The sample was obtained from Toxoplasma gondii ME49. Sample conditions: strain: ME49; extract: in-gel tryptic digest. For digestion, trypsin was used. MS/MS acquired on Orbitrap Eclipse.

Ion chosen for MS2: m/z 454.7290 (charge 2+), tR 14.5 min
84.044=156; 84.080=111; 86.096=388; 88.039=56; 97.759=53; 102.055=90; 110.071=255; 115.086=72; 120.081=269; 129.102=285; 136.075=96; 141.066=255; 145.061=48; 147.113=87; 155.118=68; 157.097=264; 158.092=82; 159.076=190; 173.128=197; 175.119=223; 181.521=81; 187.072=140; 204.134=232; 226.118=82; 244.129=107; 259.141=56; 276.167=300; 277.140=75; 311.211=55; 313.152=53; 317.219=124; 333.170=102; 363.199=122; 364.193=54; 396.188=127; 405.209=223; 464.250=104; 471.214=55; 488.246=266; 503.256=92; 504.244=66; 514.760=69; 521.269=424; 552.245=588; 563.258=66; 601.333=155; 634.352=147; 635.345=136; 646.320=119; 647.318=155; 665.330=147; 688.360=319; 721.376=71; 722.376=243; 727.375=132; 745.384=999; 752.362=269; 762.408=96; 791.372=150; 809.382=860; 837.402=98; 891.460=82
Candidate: VGSLM[Oxidation]ETR
ID confidence: 99%
Modifications: oxidation on M5; Calculated monoisotopic mass: 907.4433 Da; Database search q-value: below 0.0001; Protein match: Uncharacterized protein (TGME49_217680, S8EUV4); Residues: 1696-1703; Species: Toxoplasma gondii; Neutral mass: 907.443 Da
Fragment assignments: 84.044 imm E-H2O; 86.096 imm L/I; 102.055 imm E; 129.102 a2+; 145.061 int GS; 157.097 b2+; 158.092 y1-NH3+; 175.119 y1+; 226.118 b3-H2O+; 244.129 b3+; 259.141 y2-NH3+; 276.167 y2+; 333.170 y5++; 396.188 y7-H2O++; 405.209 y3+; 488.246 y4-CH4SO+; 504.244 b5+; 552.245 y4+; 601.333 y5-CH4SO+; 647.318 y5-H2O+; 665.330 y5+; 688.360 y6-CH4SO+; 745.384 y7-CH4SO+; 752.362 y6+; 791.372 y7-H2O+; 809.382 y7+